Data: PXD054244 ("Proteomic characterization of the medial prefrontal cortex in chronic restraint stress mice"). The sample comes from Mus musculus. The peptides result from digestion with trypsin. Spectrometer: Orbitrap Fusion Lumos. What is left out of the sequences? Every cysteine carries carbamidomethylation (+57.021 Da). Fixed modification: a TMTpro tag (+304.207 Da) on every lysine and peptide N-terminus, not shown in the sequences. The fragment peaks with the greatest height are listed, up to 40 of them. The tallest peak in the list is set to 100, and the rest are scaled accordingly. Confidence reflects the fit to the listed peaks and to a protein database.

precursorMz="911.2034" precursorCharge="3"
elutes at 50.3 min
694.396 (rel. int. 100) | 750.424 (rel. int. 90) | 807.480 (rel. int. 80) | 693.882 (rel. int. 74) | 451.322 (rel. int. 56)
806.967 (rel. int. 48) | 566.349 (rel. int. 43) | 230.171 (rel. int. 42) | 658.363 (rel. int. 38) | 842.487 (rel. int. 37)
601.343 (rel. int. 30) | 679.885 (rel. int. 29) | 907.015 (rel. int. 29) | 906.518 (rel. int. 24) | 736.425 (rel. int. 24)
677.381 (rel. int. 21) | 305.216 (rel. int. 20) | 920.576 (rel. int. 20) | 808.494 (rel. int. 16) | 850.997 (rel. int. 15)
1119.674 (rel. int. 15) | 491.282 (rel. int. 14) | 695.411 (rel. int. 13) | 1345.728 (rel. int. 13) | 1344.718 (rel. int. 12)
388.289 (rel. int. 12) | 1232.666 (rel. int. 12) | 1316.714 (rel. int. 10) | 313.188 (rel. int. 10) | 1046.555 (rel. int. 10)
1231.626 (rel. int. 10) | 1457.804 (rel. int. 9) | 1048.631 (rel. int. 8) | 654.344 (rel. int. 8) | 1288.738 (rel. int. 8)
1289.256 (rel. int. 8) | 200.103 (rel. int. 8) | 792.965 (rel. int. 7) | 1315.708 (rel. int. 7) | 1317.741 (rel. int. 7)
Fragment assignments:
y1 +K	451.322
y2 +D	566.349
y5 +LIQ	920.576
y6 +Q	1048.631
y7 +A	1119.674
b2 +GE	491.282
b3 +Y	654.344
b5^2+ +KD	601.343
b6 +N	1315.708
b6^2+	658.363
b7^2+ +A	693.882
b8^2+ +L	750.424
b9^2+ +L	806.967
b10^2+ +A	842.487
b11^2+ +Q	906.518
y3-NH3	677.381
int AQ	200.103
int LAQ	313.188
whole tag	305.216
b11^2+ iso1	907.015
b6 iso1	1316.714
Proposed peptide: GEYKDNALLAQLIQDK, near certain, 99%
Matched intensity: 59% | Residues the ladder does not order: G1-E2, K4-D5, L12-Q14